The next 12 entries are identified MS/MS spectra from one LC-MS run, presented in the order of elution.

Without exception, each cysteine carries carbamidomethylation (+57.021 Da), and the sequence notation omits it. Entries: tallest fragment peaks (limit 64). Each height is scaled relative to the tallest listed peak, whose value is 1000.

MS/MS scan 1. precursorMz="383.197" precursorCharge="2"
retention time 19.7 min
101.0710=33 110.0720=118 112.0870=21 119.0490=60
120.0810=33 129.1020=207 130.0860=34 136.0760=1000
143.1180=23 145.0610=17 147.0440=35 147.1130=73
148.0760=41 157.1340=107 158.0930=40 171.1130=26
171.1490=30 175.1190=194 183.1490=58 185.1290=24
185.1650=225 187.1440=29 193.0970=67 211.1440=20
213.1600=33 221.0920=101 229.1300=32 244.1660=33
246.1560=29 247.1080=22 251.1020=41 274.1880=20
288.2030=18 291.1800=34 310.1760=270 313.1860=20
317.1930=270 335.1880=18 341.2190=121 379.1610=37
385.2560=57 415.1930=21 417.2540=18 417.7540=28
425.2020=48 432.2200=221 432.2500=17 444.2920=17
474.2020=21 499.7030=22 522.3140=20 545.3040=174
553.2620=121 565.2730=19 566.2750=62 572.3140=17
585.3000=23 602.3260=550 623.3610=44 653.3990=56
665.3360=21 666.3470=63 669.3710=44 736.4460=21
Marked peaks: 175.1190 = y1; 246.1560 = y2; 317.1930 = y3; 432.2200 = y4; 545.3040 = y5; 602.3260 = y6; 221.0920 = b2; 158.0930 = y1-NH3; 229.1300 = y2-NH3; 415.1930 = y4-NH3; 585.3000 = y6-NH3; 193.0970 = a2; 143.1180 = int(GL-CO); 171.1130 = int(GL); 112.0870 = Imm-R-NH3; 136.0760 = Imm-Y
Interpretation: YGLDAAR (firm, 99%)
Theoretical neutral mass: 764.3817 Da; Backbone bonds with an ion: 6 of 6; Source protein: DoxX family protein (Rv3005c, I6YAV3); Position in protein: 238-244
Another precursor seems to contribute: ALKPITHPLR (3+), giving 185.1290 = b2; 288.2030 = y2; 385.2560 = y3; 522.3140 = y4; 623.3610 = y5; 736.4460 = y6

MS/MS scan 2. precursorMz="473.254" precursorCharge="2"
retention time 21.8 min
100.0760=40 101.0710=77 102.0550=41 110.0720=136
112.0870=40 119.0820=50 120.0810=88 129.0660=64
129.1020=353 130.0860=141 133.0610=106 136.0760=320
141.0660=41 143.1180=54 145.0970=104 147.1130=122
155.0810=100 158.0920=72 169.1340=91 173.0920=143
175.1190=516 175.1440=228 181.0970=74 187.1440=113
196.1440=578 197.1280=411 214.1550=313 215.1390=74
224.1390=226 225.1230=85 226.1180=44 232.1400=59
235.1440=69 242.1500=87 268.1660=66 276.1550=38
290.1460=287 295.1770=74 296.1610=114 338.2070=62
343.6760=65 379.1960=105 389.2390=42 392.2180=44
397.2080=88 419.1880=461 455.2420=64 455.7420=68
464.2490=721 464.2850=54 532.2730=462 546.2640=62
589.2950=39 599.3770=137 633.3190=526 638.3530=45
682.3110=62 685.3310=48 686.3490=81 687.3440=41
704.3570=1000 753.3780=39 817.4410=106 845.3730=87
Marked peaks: 175.1190 = y1; 290.1460 = y2; 419.1880 = y3; 532.2730 = y4; 633.3190 = y5; 704.3570 = y6; 817.4410 = y7; 242.1500 = b2; 158.0920 = y1-NH3; 686.3490 = y6-H2O; 343.6760 = y6-H2O(2+); 224.1390 = b2-H2O; 225.1230 = b2-NH3; 295.1770 = b3-H2O; 296.1610 = b3-NH3; 397.2080 = b4-NH3; 638.3530 = b6-H2O; 753.3780 = b7-H2O; 101.0710 = a1; 214.1550 = a2; 464.2490 = p-H2O(2+); 145.0970 = int(AT-CO); 155.0810 = int(AT-H2O); 173.0920 = int(AT); 187.1440 = int(TL-CO); 197.1280 = int(TL-H2O); 215.1390 = int(TL); 102.0550 = Imm-E; 112.0870 = Imm-R-NH3
Interpretation: QLATLEDR (firm, 99%)
Theoretical neutral mass: 944.4927 Da; Backbone bonds with an ion: 7 of 7; Source protein: Chromosomal replication initiator protein DnaA (dnaA, P9WNW3); Position in protein: 310-317

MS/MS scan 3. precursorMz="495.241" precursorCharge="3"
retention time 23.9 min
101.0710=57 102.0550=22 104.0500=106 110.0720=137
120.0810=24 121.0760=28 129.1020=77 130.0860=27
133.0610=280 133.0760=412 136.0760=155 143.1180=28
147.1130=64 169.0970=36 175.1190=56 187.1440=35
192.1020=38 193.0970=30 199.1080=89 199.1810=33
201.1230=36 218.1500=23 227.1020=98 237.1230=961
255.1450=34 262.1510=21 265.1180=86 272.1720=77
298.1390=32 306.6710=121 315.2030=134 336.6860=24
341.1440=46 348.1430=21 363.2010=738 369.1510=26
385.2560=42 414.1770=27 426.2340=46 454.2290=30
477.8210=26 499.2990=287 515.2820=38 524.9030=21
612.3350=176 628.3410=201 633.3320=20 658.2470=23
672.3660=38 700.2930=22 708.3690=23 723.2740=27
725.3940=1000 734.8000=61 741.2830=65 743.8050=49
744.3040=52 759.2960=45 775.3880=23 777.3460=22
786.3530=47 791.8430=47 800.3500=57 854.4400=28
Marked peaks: 147.1130 = y1; 218.1500 = y2; 315.2030 = y3; 515.2820 = y5; 612.3350 = y6; 306.6710 = y6(2+); 414.1770 = b3; 658.2470 = b5; 759.2960 = b6; 129.1020 = y1-H2O; 130.0860 = y1-NH3; 201.1230 = y2-NH3; 426.2340 = y4-H2O; 741.2830 = b6-H2O; 102.0550 = a1; 110.0720 = Imm-H; 120.0810 = Imm-F
Interpretation: EFHDETLPAEPAK (good, 90%)
Theoretical neutral mass: 1482.6991 Da; Backbone bonds with an ion: 8 of 12; Source protein: Phosphomethylpyrimidine synthase (thiC, P9WG79); Position in protein: 471-483

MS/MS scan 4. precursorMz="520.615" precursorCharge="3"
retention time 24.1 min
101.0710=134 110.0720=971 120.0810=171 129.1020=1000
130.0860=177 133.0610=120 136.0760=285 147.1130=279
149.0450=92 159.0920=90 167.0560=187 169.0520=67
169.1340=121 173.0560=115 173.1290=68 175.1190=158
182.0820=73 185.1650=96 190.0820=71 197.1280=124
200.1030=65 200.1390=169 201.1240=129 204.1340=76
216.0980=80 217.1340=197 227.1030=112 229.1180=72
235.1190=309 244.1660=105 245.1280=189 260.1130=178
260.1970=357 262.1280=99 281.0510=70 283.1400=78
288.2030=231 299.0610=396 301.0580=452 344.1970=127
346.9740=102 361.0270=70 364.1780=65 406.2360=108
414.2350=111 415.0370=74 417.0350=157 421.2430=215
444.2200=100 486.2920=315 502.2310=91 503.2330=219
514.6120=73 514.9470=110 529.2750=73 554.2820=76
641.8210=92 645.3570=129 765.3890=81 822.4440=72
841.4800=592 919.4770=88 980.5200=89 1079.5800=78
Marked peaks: 147.1130 = y1; 260.1970 = y2; 486.2920 = y4; 822.4440 = y7; 980.5200 = y9; 1079.5800 = y10; 235.1190 = b2; 129.1020 = y1-H2O; 130.0860 = y1-NH3; 364.1780 = b3-H2O; 919.4770 = b9-H2O; 641.8210 = b12-H2O(2+); 514.6120 = p-H2O(3+); 344.1970 = int(PFV); 101.0710 = Imm-Q; 110.0720 = Imm-H; 120.0810 = Imm-F; 514.9470 = p-H2O(3+)+i
Interpretation: HPFVVGTQAHPELK (firm, 99%)
Theoretical neutral mass: 1558.8256 Da; Backbone bonds with an ion: 7 of 13; Source protein: CTP synthase (pyrG, P9WHK7); Position in protein: 515-528

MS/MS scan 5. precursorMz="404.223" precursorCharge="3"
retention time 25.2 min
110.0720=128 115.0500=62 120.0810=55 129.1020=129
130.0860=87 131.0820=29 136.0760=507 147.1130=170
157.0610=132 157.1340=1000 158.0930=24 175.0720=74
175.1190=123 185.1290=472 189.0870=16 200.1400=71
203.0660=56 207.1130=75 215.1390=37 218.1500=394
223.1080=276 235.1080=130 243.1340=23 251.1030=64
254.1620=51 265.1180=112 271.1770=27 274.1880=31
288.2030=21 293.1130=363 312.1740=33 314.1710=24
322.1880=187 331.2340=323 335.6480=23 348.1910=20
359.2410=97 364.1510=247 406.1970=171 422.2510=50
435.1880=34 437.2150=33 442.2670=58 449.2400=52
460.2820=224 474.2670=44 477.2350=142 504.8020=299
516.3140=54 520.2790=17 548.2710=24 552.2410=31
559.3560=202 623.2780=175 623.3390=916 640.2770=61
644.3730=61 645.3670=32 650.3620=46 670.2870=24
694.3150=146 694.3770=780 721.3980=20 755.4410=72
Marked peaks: 175.1190 = y1; 288.2030 = y2; 359.2410 = y3; 474.2670 = y4; 755.4410 = y7; 504.8020 = y9(2+); 203.0660 = b2; 158.0930 = y1-NH3; 271.1770 = y2-NH3; 175.0720 = a2
Interpretation: SDPRPALDAIR (good, 90%)
Theoretical neutral mass: 1209.6466 Da; Backbone bonds with an ion: 6 of 10; Source protein: Acyl-AMP synthetase (fadD31, I6Y7V6); Position in protein: 563-573
Another precursor seems to contribute: LAADDFR (2+), giving 185.1290 = b2; 322.1880 = y2; 437.2150 = y3; 552.2410 = y4; 623.2780 = y5; 694.3150 = y6

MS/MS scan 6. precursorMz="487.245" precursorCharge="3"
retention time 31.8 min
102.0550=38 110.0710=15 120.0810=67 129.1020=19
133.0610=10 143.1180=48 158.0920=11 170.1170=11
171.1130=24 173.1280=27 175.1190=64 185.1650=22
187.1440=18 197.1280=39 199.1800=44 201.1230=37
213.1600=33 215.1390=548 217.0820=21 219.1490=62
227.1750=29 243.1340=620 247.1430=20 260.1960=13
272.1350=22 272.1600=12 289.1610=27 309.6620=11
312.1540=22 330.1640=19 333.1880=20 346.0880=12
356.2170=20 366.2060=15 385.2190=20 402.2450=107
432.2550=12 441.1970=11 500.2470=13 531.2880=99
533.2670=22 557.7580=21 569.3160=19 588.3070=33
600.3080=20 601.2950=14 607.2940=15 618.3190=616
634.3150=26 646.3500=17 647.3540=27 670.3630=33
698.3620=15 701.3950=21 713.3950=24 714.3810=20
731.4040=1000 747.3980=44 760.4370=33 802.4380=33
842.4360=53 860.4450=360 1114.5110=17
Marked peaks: 175.1190 = y1; 333.1880 = y3; 432.2550 = y4; 569.3160 = y5; 670.3630 = y6; 385.2190 = y7(2+); 500.2470 = y9(2+); 1114.5110 = y10; 557.7580 = y10(2+); 607.2940 = y11(2+); 247.1430 = b2; 158.0920 = y1-NH3; 219.1490 = a2; 110.0710 = Imm-H; 120.0810 = Imm-F
Interpretation: VFVDDDVTHVTGR (good, 90%)
Theoretical neutral mass: 1458.7103 Da; Backbone bonds with an ion: 9 of 12; Source protein: Ribosome-binding ATPase YchF (ychF, O53459); Position in protein: 106-118
Another precursor seems to contribute: IEISELNR (2+), giving 243.1340 = b2; 289.1610 = y2; 356.2170 = b3; 402.2450 = y3; 531.2880 = y4; 618.3190 = y5; 731.4040 = y6; 860.4450 = y7

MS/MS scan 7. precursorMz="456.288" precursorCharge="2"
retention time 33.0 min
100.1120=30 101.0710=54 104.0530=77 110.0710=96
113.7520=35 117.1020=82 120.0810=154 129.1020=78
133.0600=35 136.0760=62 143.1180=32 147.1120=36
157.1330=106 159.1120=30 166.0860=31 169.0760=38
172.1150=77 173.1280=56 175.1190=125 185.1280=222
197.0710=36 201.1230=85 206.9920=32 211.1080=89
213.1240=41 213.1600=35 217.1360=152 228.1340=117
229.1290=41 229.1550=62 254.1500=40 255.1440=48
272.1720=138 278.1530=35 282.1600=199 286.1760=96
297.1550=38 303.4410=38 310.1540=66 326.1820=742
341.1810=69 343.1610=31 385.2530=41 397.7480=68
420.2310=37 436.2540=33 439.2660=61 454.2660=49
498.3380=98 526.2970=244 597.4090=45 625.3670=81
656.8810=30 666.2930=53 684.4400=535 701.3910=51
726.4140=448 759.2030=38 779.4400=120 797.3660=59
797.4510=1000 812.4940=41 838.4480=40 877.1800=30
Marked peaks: 175.1190 = y1; 272.1720 = y2; 385.2530 = y3; 498.3380 = y4; 597.4090 = y5; 684.4400 = y6; 812.4940 = y7; 228.1340 = b2; 255.1440 = y2-NH3; 397.7480 = y7-H2O(2+); 211.1080 = b2-NH3; 297.1550 = b3-H2O; 101.0710 = Imm-Q
Interpretation: VQSVLLPR (firm, 99%)
Theoretical neutral mass: 910.5600 Da; Backbone bonds with an ion: 7 of 7; Source protein: Bifunctional glutamine synthetase adenylyltransferase/adenylyl-removing enzyme (glnE, P9WN27); Position in protein: 539-546

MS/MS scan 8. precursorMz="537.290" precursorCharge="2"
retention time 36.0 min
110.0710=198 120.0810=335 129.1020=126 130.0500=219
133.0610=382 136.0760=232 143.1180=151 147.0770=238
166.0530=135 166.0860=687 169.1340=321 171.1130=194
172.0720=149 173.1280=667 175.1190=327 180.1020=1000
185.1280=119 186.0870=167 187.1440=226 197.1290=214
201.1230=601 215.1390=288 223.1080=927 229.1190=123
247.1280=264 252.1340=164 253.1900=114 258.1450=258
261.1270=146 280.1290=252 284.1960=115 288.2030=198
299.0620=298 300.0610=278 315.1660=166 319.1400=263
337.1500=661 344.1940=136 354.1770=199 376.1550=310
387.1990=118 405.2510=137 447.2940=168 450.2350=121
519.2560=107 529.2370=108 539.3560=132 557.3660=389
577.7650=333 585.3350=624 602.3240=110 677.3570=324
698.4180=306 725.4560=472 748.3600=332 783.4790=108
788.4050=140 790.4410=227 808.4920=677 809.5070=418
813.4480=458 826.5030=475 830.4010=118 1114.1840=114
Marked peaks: 175.1190 = y1; 288.2030 = y2; 585.3350 = y5; 698.4180 = y6; 813.4480 = y7; 261.1270 = b2; 376.1550 = b3; 197.1290 = b2-CH4SO
Interpretation: IM[+15.9949]DLPAEIR (good, 90%)
Theoretical neutral mass: 1072.5587 Da; Backbone bonds with an ion: 5 of 8; Source protein: Long-chain-fatty-acid--CoA ligase FadD13 (fadD12, O06831); Position in protein: 293-301

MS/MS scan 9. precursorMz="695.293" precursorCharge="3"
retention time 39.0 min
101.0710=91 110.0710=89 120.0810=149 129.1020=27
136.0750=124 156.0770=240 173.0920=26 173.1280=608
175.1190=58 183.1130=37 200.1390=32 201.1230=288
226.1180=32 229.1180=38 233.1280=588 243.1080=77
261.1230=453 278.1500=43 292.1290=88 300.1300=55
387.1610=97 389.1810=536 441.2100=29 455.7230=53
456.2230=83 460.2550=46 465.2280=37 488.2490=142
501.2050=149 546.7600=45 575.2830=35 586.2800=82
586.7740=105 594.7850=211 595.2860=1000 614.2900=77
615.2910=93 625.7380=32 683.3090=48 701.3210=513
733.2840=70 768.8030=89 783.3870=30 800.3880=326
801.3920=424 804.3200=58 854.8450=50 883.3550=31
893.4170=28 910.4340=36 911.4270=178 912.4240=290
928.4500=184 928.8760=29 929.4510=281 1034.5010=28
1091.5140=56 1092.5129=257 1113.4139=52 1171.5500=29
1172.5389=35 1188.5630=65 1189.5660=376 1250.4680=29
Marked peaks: 175.1190 = y1; 883.3550 = y6; 1113.4139 = y8; 1250.4680 = y9; 625.7380 = y9(2+); 733.2840 = y12(2+); 768.8030 = y13(2+); 804.3200 = y14(2+); 854.8450 = y15(2+); 229.1180 = b2; 201.1230 = a2; 110.0710 = Imm-H; 120.0810 = Imm-F; 136.0750 = Imm-Y
Interpretation: EVFTAAGGTHDDWDEYDR (good, 90%)
Theoretical neutral mass: 2082.8555 Da; Backbone bonds with an ion: 9 of 17; Source protein: Conserved protein (Rv1875, O07754); Position in protein: 109-126

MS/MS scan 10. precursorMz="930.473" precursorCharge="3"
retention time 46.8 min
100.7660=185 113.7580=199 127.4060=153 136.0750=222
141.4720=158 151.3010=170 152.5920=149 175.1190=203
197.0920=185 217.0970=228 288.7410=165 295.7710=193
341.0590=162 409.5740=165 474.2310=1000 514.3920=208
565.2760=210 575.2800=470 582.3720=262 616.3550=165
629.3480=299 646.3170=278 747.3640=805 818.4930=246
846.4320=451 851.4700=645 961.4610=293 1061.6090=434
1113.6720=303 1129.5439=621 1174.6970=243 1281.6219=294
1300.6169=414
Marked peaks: 175.1190 = y1; 474.2310 = y4; 575.2800 = y5; 646.3170 = y6; 747.3640 = y7; 846.4320 = y8; 961.4610 = y9; 1129.5439 = y11; 565.2760 = y11(2+); 1300.6169 = y14; 582.3720 = b5; 851.4700 = b8; 1061.6090 = b10; 1174.6970 = b11; 616.3550 = b12(2+)
Interpretation: LAQLRPGDPILGEEGGGPADVTATPSDR (firm, 99%)
Theoretical neutral mass: 2788.3992 Da; Backbone bonds with an ion: 14 of 27; Source protein: Inositol-1-monophosphatase SuhB (suhB, P9WKI9); Position in protein: 71-98

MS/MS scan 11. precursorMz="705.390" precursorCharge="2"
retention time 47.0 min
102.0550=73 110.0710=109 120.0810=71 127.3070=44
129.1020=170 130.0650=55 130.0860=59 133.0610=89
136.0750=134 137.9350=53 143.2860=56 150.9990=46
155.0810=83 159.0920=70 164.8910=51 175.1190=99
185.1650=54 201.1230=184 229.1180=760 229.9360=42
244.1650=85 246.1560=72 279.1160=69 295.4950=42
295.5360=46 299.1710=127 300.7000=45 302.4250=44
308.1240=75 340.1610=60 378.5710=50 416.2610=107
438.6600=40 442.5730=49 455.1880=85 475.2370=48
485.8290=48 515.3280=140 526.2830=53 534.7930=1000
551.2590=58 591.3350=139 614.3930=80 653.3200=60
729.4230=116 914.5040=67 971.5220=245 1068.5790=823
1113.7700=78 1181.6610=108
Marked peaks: 175.1190 = y1; 246.1560 = y2; 416.2610 = y4; 515.3280 = y5; 614.3930 = y6; 729.4230 = y7; 914.5040 = y9; 971.5220 = y10; 1068.5790 = y11; 534.7930 = y11(2+); 1181.6610 = y12; 591.3350 = y12(2+); 229.1180 = b2; 526.2830 = y11-NH3(2+); 201.1230 = a2; 155.0810 = int(PG); 340.1610 = int(PGGQ); 455.1880 = int(PGGQD); 102.0550 = Imm-E
Interpretation: VELPGGQDVVGIAR (firm, 99%)
Theoretical neutral mass: 1408.7674 Da; Backbone bonds with an ion: 10 of 13; Source protein: Biotin--[acetyl-CoA-carboxylase] ligase (birA, I6YFP0); Position in protein: 225-238

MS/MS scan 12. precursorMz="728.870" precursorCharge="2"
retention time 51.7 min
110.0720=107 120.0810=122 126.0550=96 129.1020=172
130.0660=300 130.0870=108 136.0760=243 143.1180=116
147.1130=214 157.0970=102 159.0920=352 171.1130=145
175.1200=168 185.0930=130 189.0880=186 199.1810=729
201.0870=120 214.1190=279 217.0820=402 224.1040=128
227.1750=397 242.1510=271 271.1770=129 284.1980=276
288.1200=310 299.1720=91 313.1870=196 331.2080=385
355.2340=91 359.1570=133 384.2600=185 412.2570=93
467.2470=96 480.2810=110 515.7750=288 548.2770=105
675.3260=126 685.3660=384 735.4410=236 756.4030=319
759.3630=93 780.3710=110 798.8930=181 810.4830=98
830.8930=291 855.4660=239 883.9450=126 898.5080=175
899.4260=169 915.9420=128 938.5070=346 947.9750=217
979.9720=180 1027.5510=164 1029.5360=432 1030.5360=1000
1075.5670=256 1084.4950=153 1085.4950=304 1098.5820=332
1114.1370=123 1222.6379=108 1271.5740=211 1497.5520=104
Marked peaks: 147.1130 = y1; 480.2810 = y4; 735.4410 = y7; 898.5080 = y8; 1027.5510 = y9; 1098.5820 = y10; 217.0820 = b2; 288.1200 = b3; 359.1570 = b4; 129.1020 = y1-H2O; 130.0870 = y1-NH3; 1222.6379 = y12-H2O; 189.0880 = a2; 214.1190 = int(AAA); 242.1510 = int(ALG); 313.1870 = int(AALG); 136.0760 = Imm-Y
Interpretation: SEAAAEYAALGYLK (firm, 99%)
Theoretical neutral mass: 1455.7246 Da; Backbone bonds with an ion: 8 of 13; Source protein: endopeptidase La (Rv3194c, O53340); Position in protein: 118-131
Another precursor seems to contribute: LLGAGITSDAFHM[+15.9949]VAPAADGVR (3+), giving 175.1200 = y1; 227.1750 = b2; 284.1980 = b3; 331.2080 = y3; 355.2340 = b4; 412.2570 = b5; 685.3660 = y7; 756.4030 = y8; 855.4660 = y9

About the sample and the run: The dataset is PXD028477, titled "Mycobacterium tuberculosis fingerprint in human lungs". The study's record names Homo sapiens and Mycobacterium tuberculosis H37Rv. Proof-of-concept study testing whether pulmonary tuberculosis can be diagnosed from exhaled breath condensate (EBC) by detecting Mycobacterium tuberculosis lipids, lipoarabinomannan and proteins. Label-free proteomics compared individual EBCs from smear-positive adult TB patients and culture- or smear-positive children with healthy adults, healthy children and adults with bacterial pneumonia, and followed some children during anti-TB treatment. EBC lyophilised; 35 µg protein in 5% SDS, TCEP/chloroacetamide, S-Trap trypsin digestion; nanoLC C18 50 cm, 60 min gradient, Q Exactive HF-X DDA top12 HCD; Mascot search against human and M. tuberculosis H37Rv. Sample details: material: exhaled breath condensate; extract: total protein, trypsin digest. Proteins were cut into peptides with trypsin. Measured on Q Exactive HF-X.